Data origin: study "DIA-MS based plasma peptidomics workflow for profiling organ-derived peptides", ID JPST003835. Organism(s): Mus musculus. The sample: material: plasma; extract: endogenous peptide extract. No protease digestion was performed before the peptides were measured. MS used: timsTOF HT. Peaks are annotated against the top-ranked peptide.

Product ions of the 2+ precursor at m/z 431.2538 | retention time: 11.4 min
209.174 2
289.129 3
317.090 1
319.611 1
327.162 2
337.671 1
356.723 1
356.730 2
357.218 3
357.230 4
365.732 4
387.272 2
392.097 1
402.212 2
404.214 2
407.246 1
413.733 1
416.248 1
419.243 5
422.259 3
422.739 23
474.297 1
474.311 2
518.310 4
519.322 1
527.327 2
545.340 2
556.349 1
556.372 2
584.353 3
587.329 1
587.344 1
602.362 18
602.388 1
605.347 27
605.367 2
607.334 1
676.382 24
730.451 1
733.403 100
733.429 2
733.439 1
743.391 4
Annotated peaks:
y3: 419.243
y4: 518.310
y5: 605.347
y6: 676.382
y7: 733.403
b6: 556.349
b7²⁺: 356.730
y2-NH3: 289.129
y3-NH3: 402.212
y5-H2O: 587.329
b4-NH3: 327.162
precursor-NH3²⁺: 422.739
Peptide candidates:
* KGASVIRM [0.98]
Modified residues: none
Calculated monoisotopic mass: 860.4902 Da
Cleavages seen: 7 of 7
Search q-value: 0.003
Order not fixed by the main ion series: none